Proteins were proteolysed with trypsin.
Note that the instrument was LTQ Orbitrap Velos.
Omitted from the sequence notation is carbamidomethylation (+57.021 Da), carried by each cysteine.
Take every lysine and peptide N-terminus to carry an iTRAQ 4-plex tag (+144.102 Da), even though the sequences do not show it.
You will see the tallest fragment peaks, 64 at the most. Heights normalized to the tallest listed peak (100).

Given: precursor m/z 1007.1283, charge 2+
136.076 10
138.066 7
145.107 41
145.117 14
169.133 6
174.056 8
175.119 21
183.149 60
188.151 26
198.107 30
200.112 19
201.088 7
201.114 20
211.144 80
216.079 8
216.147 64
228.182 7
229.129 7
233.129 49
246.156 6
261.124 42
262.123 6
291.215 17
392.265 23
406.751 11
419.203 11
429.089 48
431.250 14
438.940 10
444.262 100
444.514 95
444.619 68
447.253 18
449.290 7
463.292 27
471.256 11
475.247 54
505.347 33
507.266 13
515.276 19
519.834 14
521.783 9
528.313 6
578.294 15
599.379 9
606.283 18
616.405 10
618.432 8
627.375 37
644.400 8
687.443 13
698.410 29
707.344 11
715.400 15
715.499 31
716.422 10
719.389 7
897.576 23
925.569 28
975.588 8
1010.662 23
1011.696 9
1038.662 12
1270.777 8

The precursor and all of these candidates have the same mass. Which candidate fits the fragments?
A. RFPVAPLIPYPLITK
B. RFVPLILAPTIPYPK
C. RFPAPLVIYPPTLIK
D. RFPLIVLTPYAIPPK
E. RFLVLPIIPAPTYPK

Selected: A, RFPVAPLIPYPLITK.

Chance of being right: 0.99
Fragment ions:
imm. Y 136.08
tag ion 145.11
y1 291.22
y2 392.27
b2-17 431.25
b7(2+) 463.29
int. IPYP 471.26
y3 505.35
b8(2+) 519.83
b3-17 528.31
a4 616.41
y4 618.43
b4-17 627.38
b4 644.40
b11(2+) 698.41
a7 897.58
b7 925.57
y7 975.59
a8 1010.66
b8 1038.66